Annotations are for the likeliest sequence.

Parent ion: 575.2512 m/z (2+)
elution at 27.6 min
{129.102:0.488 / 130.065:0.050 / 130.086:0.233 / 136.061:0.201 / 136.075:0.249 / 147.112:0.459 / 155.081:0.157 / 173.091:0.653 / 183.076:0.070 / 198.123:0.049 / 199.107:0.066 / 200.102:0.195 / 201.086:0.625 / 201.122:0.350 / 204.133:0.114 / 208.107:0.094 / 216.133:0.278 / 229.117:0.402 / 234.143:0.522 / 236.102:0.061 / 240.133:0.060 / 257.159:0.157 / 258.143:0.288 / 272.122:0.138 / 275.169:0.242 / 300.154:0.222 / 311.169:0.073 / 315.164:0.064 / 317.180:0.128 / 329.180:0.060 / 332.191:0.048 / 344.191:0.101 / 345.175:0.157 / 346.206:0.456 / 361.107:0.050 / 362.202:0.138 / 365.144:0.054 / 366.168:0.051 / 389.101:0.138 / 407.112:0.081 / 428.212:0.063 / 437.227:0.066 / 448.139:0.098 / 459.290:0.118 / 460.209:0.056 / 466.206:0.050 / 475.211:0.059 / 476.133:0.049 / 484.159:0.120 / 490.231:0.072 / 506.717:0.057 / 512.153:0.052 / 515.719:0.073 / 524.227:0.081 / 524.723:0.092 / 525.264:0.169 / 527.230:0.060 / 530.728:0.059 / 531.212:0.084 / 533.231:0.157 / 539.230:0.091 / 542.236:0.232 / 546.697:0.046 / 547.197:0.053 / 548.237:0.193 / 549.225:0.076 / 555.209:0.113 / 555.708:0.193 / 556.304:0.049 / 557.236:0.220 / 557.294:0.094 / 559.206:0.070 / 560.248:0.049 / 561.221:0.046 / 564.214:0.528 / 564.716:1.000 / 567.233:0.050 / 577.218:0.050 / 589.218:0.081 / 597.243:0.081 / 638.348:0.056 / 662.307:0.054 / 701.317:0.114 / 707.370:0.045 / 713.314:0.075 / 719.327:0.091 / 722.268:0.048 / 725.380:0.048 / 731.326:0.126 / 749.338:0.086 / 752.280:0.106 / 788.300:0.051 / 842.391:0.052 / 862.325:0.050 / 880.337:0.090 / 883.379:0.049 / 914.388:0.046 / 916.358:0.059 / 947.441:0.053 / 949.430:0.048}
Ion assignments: 173.091 = a(2), 201.086 = b(2), 234.143 = y(2), 129.102 = y(1)-18, 147.112 = y(1), 216.133 = y(2)-18, 136.075 = Imm-Y, 130.086 = y(1)-17, 525.264 = y(4), 345.175 = y(3)-17, 362.202 = y(3), 272.122 = b(3), 484.159 = a(5), 344.191 = y(3)-18, 407.112 = b(4)-18, 183.076 = b(2)-18, 475.211 = y(8)^2, 530.728 = y(9)-18^2, 916.358 = b(8), 638.348 = y(5), 512.153 = b(5), 788.300 = b(7), 466.206 = y(8)-18^2, 725.380 = y(6), 707.370 = y(6)-18
Putative peptide: AEAESLYQSK, carrying an aluminium ion in place of three protons (+23.958 Da) at an undetermined site - 90%
Precursor neutral mass: 1148.488 Da

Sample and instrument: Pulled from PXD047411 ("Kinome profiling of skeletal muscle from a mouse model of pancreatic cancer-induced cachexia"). The biological source of the sample is Mus musculus. Recorded for this sample: strain: C57BL/6J; material: quadriceps muscle; extract: multiplexed kinase inhibitor bead enrichment. Proteolytic enzyme: trypsin. Instrument: Q Exactive HF (fragmentation by HCD).